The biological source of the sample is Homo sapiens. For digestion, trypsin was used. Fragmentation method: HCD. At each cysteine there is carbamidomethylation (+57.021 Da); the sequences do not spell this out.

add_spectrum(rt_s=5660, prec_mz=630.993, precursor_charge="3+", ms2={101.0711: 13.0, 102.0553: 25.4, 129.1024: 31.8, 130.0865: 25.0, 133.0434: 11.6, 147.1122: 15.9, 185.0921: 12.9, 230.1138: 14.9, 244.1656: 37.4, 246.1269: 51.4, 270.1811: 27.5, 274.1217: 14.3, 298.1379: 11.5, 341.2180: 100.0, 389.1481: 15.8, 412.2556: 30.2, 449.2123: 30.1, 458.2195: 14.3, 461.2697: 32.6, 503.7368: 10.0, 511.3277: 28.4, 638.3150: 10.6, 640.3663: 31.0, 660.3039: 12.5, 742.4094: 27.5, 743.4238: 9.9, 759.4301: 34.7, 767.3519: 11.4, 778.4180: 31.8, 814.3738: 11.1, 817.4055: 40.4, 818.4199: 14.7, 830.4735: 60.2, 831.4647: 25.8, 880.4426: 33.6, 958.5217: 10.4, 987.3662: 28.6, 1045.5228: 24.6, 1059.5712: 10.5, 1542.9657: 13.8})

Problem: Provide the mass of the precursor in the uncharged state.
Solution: 1889.957 Da [(m/z − 1.00728) × 3].

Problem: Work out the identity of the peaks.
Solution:
147.1122  y1 +K
461.2697  y4 +TNV
759.4301  y7 +QGL
830.4735  y8 +A
958.5217  y9 +Q
1059.5712  y10 +T
274.1217  b2 +CL
389.1481  b3 +D
660.3039  b6 +SIA
129.1024  y1-H2O
130.0865  y1-NH3
742.4094  y7-NH3
814.3738  b8-H2O
133.0434  a1
246.1269  a2
101.0711  imm. Q

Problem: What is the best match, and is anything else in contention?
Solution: CLDSIAATTQAQGLTNVK (firm)

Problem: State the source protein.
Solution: Methyltransferase-like 26 (METTL26, Q96S19), residues 63 to 80.